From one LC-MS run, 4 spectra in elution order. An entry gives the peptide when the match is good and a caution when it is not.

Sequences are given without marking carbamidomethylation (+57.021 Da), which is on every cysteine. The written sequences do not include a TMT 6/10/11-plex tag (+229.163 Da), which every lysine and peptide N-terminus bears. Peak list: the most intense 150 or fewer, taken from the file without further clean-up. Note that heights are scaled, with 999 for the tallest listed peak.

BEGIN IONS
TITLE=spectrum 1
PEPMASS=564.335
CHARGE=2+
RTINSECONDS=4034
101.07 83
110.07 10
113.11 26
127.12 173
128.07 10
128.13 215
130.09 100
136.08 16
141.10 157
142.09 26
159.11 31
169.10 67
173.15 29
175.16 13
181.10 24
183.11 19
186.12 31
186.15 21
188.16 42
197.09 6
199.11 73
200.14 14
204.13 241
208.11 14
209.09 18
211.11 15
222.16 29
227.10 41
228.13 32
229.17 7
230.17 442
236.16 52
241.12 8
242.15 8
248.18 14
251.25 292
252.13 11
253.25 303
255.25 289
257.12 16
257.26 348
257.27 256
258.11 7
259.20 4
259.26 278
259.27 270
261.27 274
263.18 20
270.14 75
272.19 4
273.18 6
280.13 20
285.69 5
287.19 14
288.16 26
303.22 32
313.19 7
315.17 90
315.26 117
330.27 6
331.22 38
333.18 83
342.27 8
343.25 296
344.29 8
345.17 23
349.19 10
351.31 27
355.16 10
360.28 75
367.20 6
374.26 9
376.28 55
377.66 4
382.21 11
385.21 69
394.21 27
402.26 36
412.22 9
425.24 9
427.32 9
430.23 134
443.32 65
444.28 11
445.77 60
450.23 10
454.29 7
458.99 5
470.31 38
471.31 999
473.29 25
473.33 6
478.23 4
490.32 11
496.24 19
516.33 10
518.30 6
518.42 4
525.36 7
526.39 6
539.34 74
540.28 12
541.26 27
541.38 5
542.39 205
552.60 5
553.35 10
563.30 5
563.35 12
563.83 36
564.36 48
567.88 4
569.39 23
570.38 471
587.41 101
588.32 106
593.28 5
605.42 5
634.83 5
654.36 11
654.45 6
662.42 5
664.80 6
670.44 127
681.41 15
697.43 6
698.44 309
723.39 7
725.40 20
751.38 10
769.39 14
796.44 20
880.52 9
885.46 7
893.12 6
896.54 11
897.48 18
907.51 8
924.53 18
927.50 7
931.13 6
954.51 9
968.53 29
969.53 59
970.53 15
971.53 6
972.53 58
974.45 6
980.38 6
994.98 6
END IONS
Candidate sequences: no confident match

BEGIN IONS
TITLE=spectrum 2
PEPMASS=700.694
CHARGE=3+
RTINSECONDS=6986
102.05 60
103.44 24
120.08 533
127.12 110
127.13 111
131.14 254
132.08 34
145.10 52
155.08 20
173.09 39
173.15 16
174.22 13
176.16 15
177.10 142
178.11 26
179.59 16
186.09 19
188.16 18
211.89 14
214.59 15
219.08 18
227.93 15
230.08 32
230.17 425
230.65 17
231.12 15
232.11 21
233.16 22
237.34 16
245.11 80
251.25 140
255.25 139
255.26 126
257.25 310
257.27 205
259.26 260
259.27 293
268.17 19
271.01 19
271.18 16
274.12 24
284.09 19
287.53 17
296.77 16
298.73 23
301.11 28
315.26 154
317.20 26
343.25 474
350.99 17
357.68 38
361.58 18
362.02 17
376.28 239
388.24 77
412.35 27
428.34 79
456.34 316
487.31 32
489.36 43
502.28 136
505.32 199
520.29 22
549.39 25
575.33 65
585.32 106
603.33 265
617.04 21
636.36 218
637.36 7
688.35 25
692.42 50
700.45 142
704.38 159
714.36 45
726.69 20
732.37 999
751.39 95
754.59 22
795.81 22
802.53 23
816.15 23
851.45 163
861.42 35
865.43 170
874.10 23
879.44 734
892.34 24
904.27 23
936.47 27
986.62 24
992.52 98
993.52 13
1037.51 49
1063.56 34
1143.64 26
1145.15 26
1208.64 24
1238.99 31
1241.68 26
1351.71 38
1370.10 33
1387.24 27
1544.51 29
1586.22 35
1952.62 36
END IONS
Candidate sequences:
1) SANTEFIATANDMEK 0.99
Assignments: 732.37 b5; 879.44 b6; 120.08 imm. F; 230.17 intact tag; 603.33 b4; 131.14 reporter; 376.28 y1; 636.36 y3; 505.32 y2; 865.43 y5; 851.45 a6; 704.38 a5; 502.28 b3; 127.13 reporter; 127.12 reporter; 585.32 b4-H2O; 992.52 b7; 751.39 y4; 388.24 b2; 575.33 a4; 102.05 imm. E; 145.10 internal-AT-CO; 1037.51 y7; 714.36 b5-H2O; 173.09 internal-AT; 861.42 b6-H2O; 1063.56 b8; 487.31 y2-H2O; 230.08 internal-ND; 301.11 internal-AND; 936.47 y6; 317.20 b1; 155.08 internal-AT-H2O; 186.09 internal-AN; 993.52 b7 iso1; 637.36 y3 iso1

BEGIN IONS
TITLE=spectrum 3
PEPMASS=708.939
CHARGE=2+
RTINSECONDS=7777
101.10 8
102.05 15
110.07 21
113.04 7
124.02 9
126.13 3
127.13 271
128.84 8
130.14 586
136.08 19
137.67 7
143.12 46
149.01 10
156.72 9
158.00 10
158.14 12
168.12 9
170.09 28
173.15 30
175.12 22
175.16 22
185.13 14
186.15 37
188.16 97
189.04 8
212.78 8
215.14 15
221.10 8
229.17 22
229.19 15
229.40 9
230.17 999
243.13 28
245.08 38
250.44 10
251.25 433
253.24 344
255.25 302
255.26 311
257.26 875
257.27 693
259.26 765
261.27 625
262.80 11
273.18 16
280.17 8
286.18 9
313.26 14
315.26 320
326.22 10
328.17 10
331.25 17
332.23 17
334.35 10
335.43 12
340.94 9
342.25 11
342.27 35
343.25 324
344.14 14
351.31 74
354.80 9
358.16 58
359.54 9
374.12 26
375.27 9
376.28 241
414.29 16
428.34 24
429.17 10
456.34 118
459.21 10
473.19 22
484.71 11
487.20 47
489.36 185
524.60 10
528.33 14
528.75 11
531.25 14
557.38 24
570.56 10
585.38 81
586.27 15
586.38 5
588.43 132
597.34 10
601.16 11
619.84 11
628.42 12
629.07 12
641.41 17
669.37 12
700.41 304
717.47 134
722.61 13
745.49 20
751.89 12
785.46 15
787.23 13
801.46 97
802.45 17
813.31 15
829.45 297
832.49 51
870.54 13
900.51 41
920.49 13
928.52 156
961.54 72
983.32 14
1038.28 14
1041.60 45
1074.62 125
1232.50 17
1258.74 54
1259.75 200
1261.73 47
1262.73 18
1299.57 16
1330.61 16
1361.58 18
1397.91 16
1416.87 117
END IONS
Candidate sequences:
1) ILEDEVLK 0.95
Assignments: 230.17 intact tag; 130.14 reporter; 343.25 b1; 315.26 a1; 700.41 b4; 829.45 b5; 127.13 reporter; 376.28 y1; 489.36 y2; 928.52 b6; 717.47 y4; 588.43 y3; 1074.62 y7; 456.34 b2; 1416.87 parent; 801.46 a5; 585.38 b3; 961.54 y6; 358.16 internal-LED; 832.49 y5; 487.20 internal-LEDE; 1041.60 b7; 374.12 internal-EDE; 428.34 a2; 557.38 a3; 473.19 internal-EDEV; 102.05 imm. E; 344.14 internal-DEV; 586.38 b3 iso1; 126.13 reporter

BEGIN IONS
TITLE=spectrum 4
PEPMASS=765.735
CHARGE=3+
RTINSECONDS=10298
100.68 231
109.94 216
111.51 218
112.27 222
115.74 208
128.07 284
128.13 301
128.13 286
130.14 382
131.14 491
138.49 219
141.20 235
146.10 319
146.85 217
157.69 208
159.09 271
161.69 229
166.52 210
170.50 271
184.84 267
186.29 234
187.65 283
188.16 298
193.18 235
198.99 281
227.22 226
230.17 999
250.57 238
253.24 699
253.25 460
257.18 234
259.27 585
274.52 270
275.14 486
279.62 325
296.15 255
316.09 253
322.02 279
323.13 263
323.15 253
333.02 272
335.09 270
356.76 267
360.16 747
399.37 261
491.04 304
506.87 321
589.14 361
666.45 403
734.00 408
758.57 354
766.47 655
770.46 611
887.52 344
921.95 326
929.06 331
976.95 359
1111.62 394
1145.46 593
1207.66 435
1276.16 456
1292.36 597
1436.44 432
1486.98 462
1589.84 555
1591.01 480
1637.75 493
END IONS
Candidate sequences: unassigned

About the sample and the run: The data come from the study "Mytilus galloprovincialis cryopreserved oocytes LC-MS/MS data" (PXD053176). The material is from Mytilus galloprovincialis. Recorded for this sample: material: oocytes; multiplexed conditions: seawater control, DMSO 1.5 M, ethylene glycol 1.5 M, each cryoprotectant with flash freezing or monitored slow freezing; fraction: 3. The proteins had been digested by trypsin. Data were collected on LTQ Orbitrap Elite.